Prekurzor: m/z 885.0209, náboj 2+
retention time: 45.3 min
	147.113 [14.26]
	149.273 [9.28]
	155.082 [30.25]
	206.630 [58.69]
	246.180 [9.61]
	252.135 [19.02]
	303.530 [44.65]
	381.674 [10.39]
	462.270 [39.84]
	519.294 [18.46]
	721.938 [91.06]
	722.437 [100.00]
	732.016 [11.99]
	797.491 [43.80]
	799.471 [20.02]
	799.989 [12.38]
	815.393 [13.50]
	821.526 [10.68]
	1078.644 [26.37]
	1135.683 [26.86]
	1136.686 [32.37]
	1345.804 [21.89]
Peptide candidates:
  ATPGPPLGPAIGPLGLNVK, probable
Chemical formula: C82H137N21O22 | Calculated monoisotopic mass: 1768.0247 Da | Precursor error: +1.4 ppm | Share of listed intensity explained: 71% | Bonds covered: 7 of 18 | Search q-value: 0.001
Fragment ions: 147.113 y1, 155.082 b2-H2O, 246.180 y2, 252.135 b3-H2O, 462.270 internal PGPPL, 519.294 internal PGPPLG, 721.938 y15^2, 722.437 y15^2 iso1, 797.491 y8, 1078.644 y11, 1135.683 y12, 1136.686 y12 iso1, 1345.804 y14

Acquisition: The biological material was derived from Pyrococcus furiosus. Conditions of this sample: material: His-tag affinity eluate from cell lysate; genotype: His-tagged rpoD (RNA polymerase subunit D); treatment: pulldown bait: His-tagged RNA polymerase; time: 12 hours growth; medium: half-strength SME with yeast extract, peptone, pyruvate; setting: 95 °C, anaerobic. The protease used was trypsin. The instrument in this experiment was Q Exactive HF.